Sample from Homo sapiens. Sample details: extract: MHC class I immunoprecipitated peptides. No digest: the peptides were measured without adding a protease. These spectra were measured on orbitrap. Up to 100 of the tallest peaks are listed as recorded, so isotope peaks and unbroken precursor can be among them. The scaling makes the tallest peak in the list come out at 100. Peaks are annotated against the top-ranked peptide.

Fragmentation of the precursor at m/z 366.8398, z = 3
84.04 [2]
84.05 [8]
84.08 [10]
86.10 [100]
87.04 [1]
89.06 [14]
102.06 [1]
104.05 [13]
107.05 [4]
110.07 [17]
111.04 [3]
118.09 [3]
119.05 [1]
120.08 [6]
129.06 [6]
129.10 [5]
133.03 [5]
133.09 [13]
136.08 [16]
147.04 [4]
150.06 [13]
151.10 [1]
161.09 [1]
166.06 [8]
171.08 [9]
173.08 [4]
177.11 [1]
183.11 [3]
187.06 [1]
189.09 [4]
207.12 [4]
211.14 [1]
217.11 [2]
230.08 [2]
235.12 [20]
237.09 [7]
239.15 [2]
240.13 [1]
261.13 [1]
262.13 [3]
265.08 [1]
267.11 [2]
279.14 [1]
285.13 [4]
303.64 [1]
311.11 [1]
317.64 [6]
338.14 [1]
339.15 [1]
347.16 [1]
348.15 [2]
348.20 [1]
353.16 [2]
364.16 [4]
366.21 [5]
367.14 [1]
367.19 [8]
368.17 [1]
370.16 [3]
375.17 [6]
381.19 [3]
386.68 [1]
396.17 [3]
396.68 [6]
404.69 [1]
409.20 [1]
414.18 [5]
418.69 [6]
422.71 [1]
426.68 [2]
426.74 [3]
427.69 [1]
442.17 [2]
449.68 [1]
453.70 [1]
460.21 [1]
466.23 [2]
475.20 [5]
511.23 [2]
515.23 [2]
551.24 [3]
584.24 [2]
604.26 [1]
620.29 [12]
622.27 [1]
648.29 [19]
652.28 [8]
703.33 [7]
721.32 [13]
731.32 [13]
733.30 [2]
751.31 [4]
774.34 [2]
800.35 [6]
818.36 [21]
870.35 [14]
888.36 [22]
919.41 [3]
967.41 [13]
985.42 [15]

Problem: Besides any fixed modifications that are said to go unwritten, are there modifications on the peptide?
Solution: No, nothing to report.

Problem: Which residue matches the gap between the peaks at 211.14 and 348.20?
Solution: The interval measures 137.06 and matches histidine (H), residue mass 137.06.

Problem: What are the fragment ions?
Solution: 150.06 y(1), 237.09 y(2), 338.14 y(3), 475.20 y(4), 622.27 y(5), 751.31 y(6), 888.36 y(7), 985.42 y(8), 211.14 b(2), 348.20 b(3), 381.19 b(6)^2+, 604.26 y(5)-H2O, 733.30 y(6)-H2O, 870.35 y(7)-H2O, 967.41 y(8)-H2O, 422.71 b(7)-H2O^2+, 466.23 b(8)-H2O^2+, 161.09 int(TS-CO), 171.08 int(TS-H2O), 189.09 int(TS), 207.12 int(PH-CO), 235.12 int(PH), 267.11 int(HE), 285.13 int(FH), 364.16 int(PHE), 414.18 int(HEF), 511.23 int(PHEF), 515.23 int(EFHT), 551.24 int(HEFH), 648.29 int(PHEFH), 84.05 imm E-H2O, 86.10 imm L/I, 102.06 imm E, 104.05 imm M, 110.07 imm H, 120.08 imm F

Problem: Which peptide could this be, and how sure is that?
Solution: IPHEFHTSM (prob. 99%)

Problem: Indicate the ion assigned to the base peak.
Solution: The ion at m/z 86.10 is imm L/I, corresponding to the immonium ion of leucine or isoleucine.